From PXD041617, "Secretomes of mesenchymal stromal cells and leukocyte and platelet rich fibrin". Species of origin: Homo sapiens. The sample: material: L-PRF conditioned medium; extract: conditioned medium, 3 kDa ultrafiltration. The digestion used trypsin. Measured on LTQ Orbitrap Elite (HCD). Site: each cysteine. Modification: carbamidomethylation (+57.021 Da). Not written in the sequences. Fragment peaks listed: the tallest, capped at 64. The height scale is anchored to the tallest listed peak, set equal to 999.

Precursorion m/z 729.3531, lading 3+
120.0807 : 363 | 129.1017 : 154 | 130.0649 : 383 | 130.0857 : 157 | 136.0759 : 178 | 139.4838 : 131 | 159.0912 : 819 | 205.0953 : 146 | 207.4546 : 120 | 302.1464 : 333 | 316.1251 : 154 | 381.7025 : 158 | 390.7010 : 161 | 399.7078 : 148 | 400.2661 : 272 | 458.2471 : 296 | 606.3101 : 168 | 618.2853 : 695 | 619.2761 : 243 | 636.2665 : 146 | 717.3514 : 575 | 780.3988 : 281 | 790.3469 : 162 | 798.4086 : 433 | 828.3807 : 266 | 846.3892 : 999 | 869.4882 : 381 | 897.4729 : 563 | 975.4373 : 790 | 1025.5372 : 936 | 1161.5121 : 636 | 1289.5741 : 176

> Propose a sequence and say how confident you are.
EIRPNSTVQWEEVCRPW [confident, 99%]

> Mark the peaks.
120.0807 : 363 [none] | 129.1017 : 154 [none] | 130.0649 : 383 [none] | 130.0857 : 157 [none] | 136.0759 : 178 [none] | 139.4838 : 131 [none] | 159.0912 : 819 [imm W] | 205.0953 : 146 [y1] | 207.4546 : 120 [none] | 302.1464 : 333 [y2] | 316.1251 : 154 [none] | 381.7025 : 158 [none] | 390.7010 : 161 [b7-H2O^2+] | 399.7078 : 148 [b7^2+] | 400.2661 : 272 [none] | 458.2471 : 296 [y3] | 606.3101 : 168 [b10^2+] | 618.2853 : 695 [y4] | 619.2761 : 243 [none] | 636.2665 : 146 [none] | 717.3514 : 575 [y5] | 780.3988 : 281 [b7-H2O] | 790.3469 : 162 [none] | 798.4086 : 433 [b7] | 828.3807 : 266 [y6-H2O] | 846.3892 : 999 [y6] | 869.4882 : 381 [none] | 897.4729 : 563 [b8] | 975.4373 : 790 [y7] | 1025.5372 : 936 [b9] | 1161.5121 : 636 [y8] | 1289.5741 : 176 [y9]

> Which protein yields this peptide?
Coagulation factor XIII A chain (F13A1, P00488), residues 683 to 699.

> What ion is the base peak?
The signal at m/z 846.3892 is annotated y6: the last 6 residues (EVCRPW), charge 1+.